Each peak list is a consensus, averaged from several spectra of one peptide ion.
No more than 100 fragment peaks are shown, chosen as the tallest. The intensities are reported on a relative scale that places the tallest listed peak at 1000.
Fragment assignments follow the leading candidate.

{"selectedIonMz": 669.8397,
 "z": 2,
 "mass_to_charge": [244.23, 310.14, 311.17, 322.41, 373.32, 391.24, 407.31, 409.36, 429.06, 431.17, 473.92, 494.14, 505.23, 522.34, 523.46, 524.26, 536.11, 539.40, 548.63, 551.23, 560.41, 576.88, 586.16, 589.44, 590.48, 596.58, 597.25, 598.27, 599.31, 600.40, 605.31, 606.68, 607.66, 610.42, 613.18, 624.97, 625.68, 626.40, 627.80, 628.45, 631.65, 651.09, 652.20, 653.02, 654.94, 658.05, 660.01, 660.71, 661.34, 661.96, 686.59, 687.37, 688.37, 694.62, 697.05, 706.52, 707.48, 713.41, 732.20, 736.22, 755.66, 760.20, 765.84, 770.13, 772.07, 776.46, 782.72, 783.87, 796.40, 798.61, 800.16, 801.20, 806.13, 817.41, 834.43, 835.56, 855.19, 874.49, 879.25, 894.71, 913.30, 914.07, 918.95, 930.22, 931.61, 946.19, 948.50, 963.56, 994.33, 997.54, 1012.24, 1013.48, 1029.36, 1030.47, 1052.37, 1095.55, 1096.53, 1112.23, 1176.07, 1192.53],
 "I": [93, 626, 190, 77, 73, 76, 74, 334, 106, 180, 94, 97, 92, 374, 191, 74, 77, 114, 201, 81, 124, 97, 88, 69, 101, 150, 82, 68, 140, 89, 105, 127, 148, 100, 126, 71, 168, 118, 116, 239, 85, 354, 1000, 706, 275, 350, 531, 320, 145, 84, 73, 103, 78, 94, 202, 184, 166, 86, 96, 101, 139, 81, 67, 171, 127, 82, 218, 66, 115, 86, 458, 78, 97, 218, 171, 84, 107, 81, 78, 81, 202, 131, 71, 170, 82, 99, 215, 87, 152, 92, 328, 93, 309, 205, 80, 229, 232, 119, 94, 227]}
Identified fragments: 310.14 is y2 | 409.36 is y3 | 522.34 is y4 | 706.52 is y6 | 834.43 is y7 | 948.50 is y8 | 1095.55 is y9 | 1029.36 is b9 | 1192.53 is b10 | 505.23 is b4 or y4-NH3 | 817.41 is b7 or y7-NH3 | 660.71 is p-H2O 2+ | 835.56 is y7 iso1 | 1030.47 is b9 iso1
Best hit: NEM(+15.99)NQAILVYK
Confidence: confident
PTMs: oxidation on M3
Molecular formula: C58H95N15O19S
Monoisotopic mass: 1337.6649 Da
Share of listed intensity explained: 22%
Bonds covered: 8 of 10
Residues whose order the peaks leave open: N1-E2, A6-I7

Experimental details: organism=Plasmodium falciparum. The data were collected using CID fragmentation. Fragment m/z values are accurate only to about 0.5.